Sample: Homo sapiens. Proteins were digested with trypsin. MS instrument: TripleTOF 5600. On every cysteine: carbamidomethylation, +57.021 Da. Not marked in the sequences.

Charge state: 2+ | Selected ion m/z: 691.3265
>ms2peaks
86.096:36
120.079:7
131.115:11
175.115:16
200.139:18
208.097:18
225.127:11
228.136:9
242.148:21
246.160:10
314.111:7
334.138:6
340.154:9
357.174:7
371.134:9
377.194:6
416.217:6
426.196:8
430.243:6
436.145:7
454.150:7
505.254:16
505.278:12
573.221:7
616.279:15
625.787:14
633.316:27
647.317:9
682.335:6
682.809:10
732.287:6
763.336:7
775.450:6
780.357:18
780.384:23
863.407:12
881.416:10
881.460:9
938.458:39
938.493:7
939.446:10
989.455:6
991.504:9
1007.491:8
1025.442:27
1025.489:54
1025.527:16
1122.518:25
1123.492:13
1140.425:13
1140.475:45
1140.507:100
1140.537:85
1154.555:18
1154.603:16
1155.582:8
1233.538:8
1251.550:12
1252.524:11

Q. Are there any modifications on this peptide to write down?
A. No, none to report.

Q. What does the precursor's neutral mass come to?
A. M = (m/z − 1.00728) × 2 = 1380.638 Da.

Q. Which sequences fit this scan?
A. LQDSGTFQCVAR (0.99)

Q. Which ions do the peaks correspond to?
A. {"y2": 246.160, "y4": 505.254, "y5": 633.316, "y6": 780.384, "y7": 881.416, "y8": 938.458, "y9": 1025.489, "y10": 1140.507, "b2": 242.148, "b3": 357.174, "y5-NH3": 616.279, "y7-H2O": 863.407, "y9-H2O": 1007.491, "y10-H2O": 1122.518, "y10-NH3": 1123.492, "y11-NH3": 1251.550, "y11-H2O++": 625.787, "b2-NH3": 225.127, "b3-NH3": 340.154, "b4-H2O": 426.196, "prec-H2O++": 682.335, "prec-NH3++": 682.809, "imm. L/I": 86.096, "imm. F": 120.079}

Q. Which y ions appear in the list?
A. y2, y4, y5, y6, y7, y8, y9 and y10.